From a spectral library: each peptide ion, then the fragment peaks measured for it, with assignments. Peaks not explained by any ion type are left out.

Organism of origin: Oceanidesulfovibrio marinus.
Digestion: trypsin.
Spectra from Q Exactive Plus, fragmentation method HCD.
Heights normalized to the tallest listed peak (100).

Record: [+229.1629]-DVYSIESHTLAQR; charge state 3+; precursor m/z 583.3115
102.0552 28 imm. E
110.0714 100 imm. H
136.0755 27 imm. Y
158.0922 9 y1-NH3
175.1187 59 y1
197.1030 10 int. SH-CO
225.0976 20 int. SH
230.1698 29 cleaved tag
345.1960 11 b1
354.2000 24 y6-H2O++
363.2055 24 y6++
374.2138 21 y3
397.7161 19 y7-H2O++
406.7215 22 y7++
444.2644 23 b2
471.2432 8 y8++
487.2978 40 y4
571.2974 9 y10++
580.7914 9 b8++
588.3454 92 y5
607.3275 27 b3
622.3125 9 b9-H2O++
631.3157 13 b9++
676.3500 26 b4-H2O
694.3601 72 b4
725.4036 27 y6
789.4338 9 b5-H2O
794.4255 9 y7-H2O
807.4441 26 b5
812.4365 32 y7
936.4866 33 b6
941.4789 21 y8
1005.5112 12 b7-H2O
1023.5180 23 b7
How sure: 99%

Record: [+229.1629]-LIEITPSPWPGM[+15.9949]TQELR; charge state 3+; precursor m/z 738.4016
159.0915 24 imm. W
175.1189 20 y1
230.1698 46 cleaved tag
288.2027 16 y2
343.2536 24 b1
442.2343 19 y8-CH4SO++
456.3377 18 b2
474.2340 63 y8++
585.3806 65 b3
615.7991 15 y10++
698.4644 61 b4
781.4999 18 b5-H2O
786.4114 13 y7-CH4SO
799.5120 99 b5
850.4070 17 y7
883.4625 93 y8-CH4SO
947.4606 100 y8
965.5862 16 b7-H2O
983.5966 39 b7
1230.5881 13 y10
How sure: 99%

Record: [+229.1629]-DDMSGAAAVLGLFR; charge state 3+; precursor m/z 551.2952
104.0529 6 imm. M
115.0868 5 int. AA-CO
120.0809 41 imm. F
143.0809 5 int. AA
143.1180 13 int. AV-CO
158.0921 6 y1-NH3
171.1125 6 int. AV
175.1187 25 y1
185.1648 8 int. VL-CO
213.1591 4 int. VL
230.1699 18 cleaved tag
305.1600 13 y2-NH3
322.1863 9 y2
435.2697 8 y3
460.2228 12 b2
475.2638 4 y4-NH3
492.2922 100 y4
591.2627 8 b3
605.3763 66 y5
678.2931 5 b4
704.4443 35 y6
735.3173 49 b5
775.4819 26 y7
778.3607 8 a6
806.3555 47 b6
846.5197 11 y8
877.3889 23 b7
948.4286 35 b8
1047.4971 6 b9
How sure: 99%

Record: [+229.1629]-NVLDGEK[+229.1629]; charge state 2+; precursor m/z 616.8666
230.1698 92 cleaved tag
344.2123 39 b1
376.2748 41 y1
415.2855 16 a2
443.2807 35 b2
556.3641 22 b3
562.3390 100 y3
607.8623 11 precursor-H2O++
608.3550 30 precursor-NH3++
671.3918 80 b4
677.3663 22 y4
728.4114 4 b5
790.4499 25 y5
857.4529 11 b6
889.5214 13 y6
How sure: 99%

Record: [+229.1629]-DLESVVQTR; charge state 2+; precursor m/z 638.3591
101.0715 11 imm. Q
102.0552 11 imm. E
158.0922 9 y1-NH3
175.1187 36 y1
230.1699 100 cleaved tag
259.1397 14 y2-NH3
345.1963 31 b1
458.2806 8 b2
587.3241 15 b3
629.3586 11 precursor-H2O++
674.3561 13 b4
689.3865 13 y6
773.4233 25 b5
818.4371 9 y7
872.4921 21 b6
931.5228 22 y8
1000.5502 8 b7
How sure: 99%